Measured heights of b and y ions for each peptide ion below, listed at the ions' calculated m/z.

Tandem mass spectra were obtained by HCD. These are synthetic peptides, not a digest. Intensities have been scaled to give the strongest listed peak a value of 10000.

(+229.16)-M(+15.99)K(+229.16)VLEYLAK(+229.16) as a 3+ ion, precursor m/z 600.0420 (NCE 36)
280.702 = 100 [y3++]
367.735 = 1100 [b2++]
376.276 = 4900 [y1]
377.206 = 600 [b1]
417.270 = 2300 [b3++]
447.313 = 10000 [y2]
473.812 = 2100 [b4++]
538.333 = 4099 [b5++]
560.397 = 5801 [y3]
619.865 = 2500 [b6++]
676.407 = 1500 [b7++]
711.460 = 3601 [y8++]
723.460 = 6201 [y4]
833.532 = 100 [b3]
852.503 = 4199 [y5]
946.616 = 100 [b4]
965.587 = 2800 [y6]
1064.655 = 1000 [y7]
1075.659 = 200 [b5]
1238.722 = 200 [b6]
1351.806 = 200 [b7]

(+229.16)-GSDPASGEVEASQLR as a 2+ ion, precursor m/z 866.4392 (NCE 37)
175.119 = 1400 [y1]
287.192 = 600 [b1]
288.203 = 200 [y2]
374.224 = 600 [b2]
416.262 = 200 [y3]
489.251 = 10000 [b3]
503.294 = 200 [y4]
574.331 = 1300 [y5]
586.303 = 200 [b4]
657.341 = 600 [b5]
703.373 = 300 [y6]
744.373 = 400 [b6]
801.394 = 300 [b7]
802.442 = 800 [y7]
930.437 = 1400 [b8]
988.506 = 600 [y9]
1029.505 = 500 [b9]
1075.538 = 500 [y10]
1146.575 = 300 [y11]
1158.548 = 700 [b10]
1229.585 = 300 [b11]
1243.628 = 8501 [y12]
1316.617 = 200 [b12]
1358.655 = 200 [y13]
1444.675 = 200 [b13]
1445.687 = 300 [y14]
1557.759 = 300 [b14]

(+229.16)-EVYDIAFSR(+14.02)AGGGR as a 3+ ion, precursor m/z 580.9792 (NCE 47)
175.119 = 2200 [y1]
232.140 = 500 [y2]
289.162 = 200 [y3]
337.688 = 200 [y7++]
346.183 = 1801 [y4]
359.213 = 4199 [b1]
411.222 = 200 [y8++]
417.220 = 3201 [y5]
446.741 = 200 [y9++]
458.281 = 3601 [b2]
503.283 = 3201 [y10++]
621.345 = 1600 [b3]
642.328 = 400 [y12++]
691.862 = 400 [y13++]
736.371 = 10000 [b4]
821.438 = 200 [y8]
849.456 = 1801 [b5]
920.493 = 1000 [b6]

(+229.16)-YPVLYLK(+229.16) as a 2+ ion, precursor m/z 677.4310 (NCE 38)
376.276 = 4600 [y1]
393.234 = 10000 [b1]
481.318 = 300 [y6++]
489.360 = 3301 [y2]
490.286 = 700 [b2]
589.355 = 1700 [b3]
652.423 = 3799 [y3]
702.439 = 1899 [b4]
765.507 = 2700 [y4]
864.576 = 600 [y5]
865.502 = 1000 [b5]
961.628 = 6099 [y6]
978.586 = 400 [b6]

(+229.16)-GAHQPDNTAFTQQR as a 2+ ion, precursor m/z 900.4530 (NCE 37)
175.119 = 5000 [y1]
287.192 = 2300 [b1]
358.229 = 5698 [b2]
475.238 = 1100 [b7++]
495.288 = 9199 [b3]
532.284 = 700 [y4]
623.346 = 9800 [b4]
750.389 = 700 [y6]
835.426 = 1600 [b6]
851.437 = 800 [y7]
949.469 = 1100 [b7]
965.480 = 6299 [y8]
1050.517 = 900 [b8]
1121.554 = 700 [b9]
1177.560 = 10000 [y10]
1305.618 = 1000 [y11]
1442.677 = 800 [y12]

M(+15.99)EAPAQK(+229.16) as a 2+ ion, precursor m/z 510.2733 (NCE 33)
277.085 = 3701 [b2]
336.716 = 3000 [y4++]
348.122 = 4299 [b3]
372.234 = 1500 [y5++]
376.276 = 1000 [y1]
504.334 = 900 [y2]
575.371 = 900 [y3]
672.424 = 10000 [y4]
743.461 = 1100 [y5]

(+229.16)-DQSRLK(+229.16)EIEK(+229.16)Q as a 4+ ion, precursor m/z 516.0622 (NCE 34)
345.197 = 6665 [b1]
439.263 = 6665 [b7+++]
504.334 = 3333 [y2]
519.972 = 3333 [b9+++]
573.017 = 10000 [y10+++]
633.377 = 3333 [y3]

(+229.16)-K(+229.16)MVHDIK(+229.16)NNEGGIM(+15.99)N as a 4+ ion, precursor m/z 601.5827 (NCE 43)
133.061 = 5400 [y1]
280.096 = 2300 [y2]
294.218 = 2600 [b1++]
318.870 = 500 [b4+++]
357.212 = 1700 [b5+++]
359.738 = 3201 [b2++]
393.180 = 300 [y3]
409.272 = 4199 [b3++]
477.802 = 2300 [b4++]
513.993 = 1200 [b7+++]
535.315 = 10000 [b5++]
552.007 = 1500 [b8+++]
587.428 = 2900 [b1]
590.022 = 2900 [b9+++]
591.857 = 700 [b6++]
633.036 = 2200 [b10+++]
652.043 = 4199 [b11+++]
671.050 = 5298 [b12+++]
718.469 = 800 [b2]
817.537 = 900 [b3]
1006.072 = 600 [b12++]
1069.623 = 1000 [b5]

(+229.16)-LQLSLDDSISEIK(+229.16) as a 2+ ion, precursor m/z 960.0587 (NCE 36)
343.254 = 8599 [b1]
376.276 = 10000 [y1]
471.313 = 6143 [b2]
489.360 = 2808 [y2]
584.397 = 3684 [b3]
618.402 = 702 [y3]
671.429 = 4036 [b4]
705.434 = 2983 [y4]
784.513 = 877 [b5]
899.540 = 3157 [b6]
905.551 = 4385 [y6]
1014.567 = 3333 [b7]
1020.577 = 3508 [y7]
1101.599 = 877 [b8]
1135.604 = 2808 [y8]
1214.683 = 877 [b9]
1335.720 = 2808 [y10]
1430.758 = 1754 [b11]
1448.805 = 1053 [y11]

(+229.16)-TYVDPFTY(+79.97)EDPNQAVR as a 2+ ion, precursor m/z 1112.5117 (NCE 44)
175.119 = 1899 [y1]
274.187 = 300 [y2]
331.218 = 3401 [b1]
345.224 = 400 [y3]
473.283 = 400 [y4]
494.281 = 3101 [b2]
587.326 = 100 [y5]
593.350 = 1100 [b3]
684.379 = 10000 [y6]
708.377 = 4299 [b4]
799.406 = 200 [y7]
805.429 = 100 [b5]
952.498 = 100 [b6]